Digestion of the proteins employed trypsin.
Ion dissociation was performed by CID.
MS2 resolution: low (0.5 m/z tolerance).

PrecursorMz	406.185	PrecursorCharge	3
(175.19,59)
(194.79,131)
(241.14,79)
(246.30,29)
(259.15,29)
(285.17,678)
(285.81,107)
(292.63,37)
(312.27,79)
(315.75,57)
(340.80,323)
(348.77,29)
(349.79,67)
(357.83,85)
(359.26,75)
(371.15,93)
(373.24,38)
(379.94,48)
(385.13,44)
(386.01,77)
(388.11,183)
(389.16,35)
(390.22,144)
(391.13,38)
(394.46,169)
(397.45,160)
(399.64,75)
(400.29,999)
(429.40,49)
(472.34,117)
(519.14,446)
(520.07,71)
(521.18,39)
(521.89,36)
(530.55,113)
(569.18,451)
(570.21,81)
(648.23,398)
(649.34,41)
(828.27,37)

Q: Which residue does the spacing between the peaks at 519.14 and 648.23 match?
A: Taking the difference yields 129.09, in agreement with glutamate (E), residue mass 129.04.

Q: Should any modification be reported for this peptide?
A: Yes, as follows: a TMT 6/10/11-plex tag on the N-terminus, carbamidomethylation on C1 and carbamidomethylation on C5.

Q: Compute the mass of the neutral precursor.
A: 1215.533 Da, calculated as (m/z − 1.00728) × 3.

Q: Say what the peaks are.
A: 175.19 [y1], 312.27 [y2], 472.34 [y3], 569.18 [y4], 285.17 [y4^2], 349.79 [y5^2], 390.22 [b1], 519.14 [b2], 648.23 [b3], 373.24 [b4^2], 521.89 [b6^2], 340.80 [y5-18^2], 400.29 [p-18^3], 391.13 [b1 isotope], 520.07 [b2 isotope], 570.21 [y4 isotope], 649.34 [b3 isotope]

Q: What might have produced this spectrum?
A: [+229.1629]-C[+57.0215]EEPC[+57.0215]HR - near certain